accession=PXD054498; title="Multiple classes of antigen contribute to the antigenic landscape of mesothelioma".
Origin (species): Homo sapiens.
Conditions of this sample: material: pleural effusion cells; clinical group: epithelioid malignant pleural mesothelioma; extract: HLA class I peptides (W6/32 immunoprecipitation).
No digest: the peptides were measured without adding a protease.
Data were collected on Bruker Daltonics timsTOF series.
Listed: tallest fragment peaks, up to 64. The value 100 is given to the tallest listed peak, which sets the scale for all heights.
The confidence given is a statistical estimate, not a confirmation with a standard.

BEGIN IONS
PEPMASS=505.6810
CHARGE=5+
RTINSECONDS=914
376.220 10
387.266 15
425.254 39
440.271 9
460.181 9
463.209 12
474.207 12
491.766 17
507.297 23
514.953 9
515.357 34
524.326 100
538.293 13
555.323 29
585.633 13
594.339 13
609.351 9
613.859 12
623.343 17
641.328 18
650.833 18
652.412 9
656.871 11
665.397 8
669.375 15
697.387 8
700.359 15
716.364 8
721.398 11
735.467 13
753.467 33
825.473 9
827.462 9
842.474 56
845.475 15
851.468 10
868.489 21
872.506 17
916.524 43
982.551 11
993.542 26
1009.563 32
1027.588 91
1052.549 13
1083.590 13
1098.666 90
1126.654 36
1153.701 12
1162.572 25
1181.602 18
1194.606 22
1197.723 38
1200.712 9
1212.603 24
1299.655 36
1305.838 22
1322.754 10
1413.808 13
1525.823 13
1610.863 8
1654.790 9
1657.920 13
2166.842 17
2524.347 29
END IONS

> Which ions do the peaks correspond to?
{"b10(3+)": 376.22, "y3": 425.25, "y8(2+)": 491.77, "y4-17": 507.30, "b14(3+)": 514.95, "y4": 524.33, "b10-17(2+)": 555.32, "y11-18(2+)": 641.33, "y5": 652.41, "b12(2+)": 656.87, "b13(2+)": 721.40, "y6-18": 735.47, "y6": 753.47, "b7": 842.47, "y7-17": 851.47, "y7": 868.49, "y8": 982.55, "b9-18": 1009.56, "b9": 1027.59, "y9": 1083.59, "a10": 1098.67, "b10": 1126.65, "y10-18": 1194.61, "y10": 1212.60, "y11": 1299.66, "b14-17": 1525.82, "precursor": 2524.35}

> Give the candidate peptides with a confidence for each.
TTRRIVDGKVVSETNDTKVLRH (confident, 99%)

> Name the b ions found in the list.
b7, b9, b10, b12, b13 and b14.

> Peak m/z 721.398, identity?
The ion b13(2+) accounts for m/z 721.398: the first 13 residues (TTRRIVDGKVVSE), charge 2+.